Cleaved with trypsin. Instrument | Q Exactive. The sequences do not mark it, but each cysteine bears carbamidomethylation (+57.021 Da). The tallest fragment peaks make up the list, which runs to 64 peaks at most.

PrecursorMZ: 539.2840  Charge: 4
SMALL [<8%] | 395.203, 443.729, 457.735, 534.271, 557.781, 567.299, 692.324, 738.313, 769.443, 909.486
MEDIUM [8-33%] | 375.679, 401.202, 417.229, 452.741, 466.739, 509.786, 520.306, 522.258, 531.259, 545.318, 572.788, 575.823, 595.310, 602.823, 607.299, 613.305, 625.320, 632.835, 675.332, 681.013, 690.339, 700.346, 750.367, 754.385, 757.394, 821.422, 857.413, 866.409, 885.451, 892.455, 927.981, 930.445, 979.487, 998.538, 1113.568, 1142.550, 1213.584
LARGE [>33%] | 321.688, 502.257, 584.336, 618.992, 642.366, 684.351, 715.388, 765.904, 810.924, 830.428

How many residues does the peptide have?
The peptide has 17 residues.

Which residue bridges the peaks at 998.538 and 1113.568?
The peaks are 115.030 apart, matching aspartate (D) with residue mass 115.027.

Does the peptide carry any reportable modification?
Nope.

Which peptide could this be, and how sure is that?
IWAYIKEHDLQDPQNKR, 99%

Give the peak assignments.
321.688 is y5^2+ | 395.203 is KEH internal | 452.741 is b7^2+ | 534.271 is b4 | 545.318 is y4 | 595.310 is y14^3+ | 618.992 is y15^3+ | 642.366 is y5 | 681.013 is y16^3+ | 690.339 is y11^2+ | 754.385 is y12^2+ | 757.394 is y6 | 810.924 is y13^2+ | 885.451 is y7 | 892.455 is y14^2+ | 927.981 is y15^2+ | 998.538 is y8 | 1113.568 is y9

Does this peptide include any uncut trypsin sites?
It contains 2, located after K6 and K16.

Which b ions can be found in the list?
b4 and b7.

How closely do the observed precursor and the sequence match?
The deviation from the calculated m/z of 539.2827 is +2.4 ppm.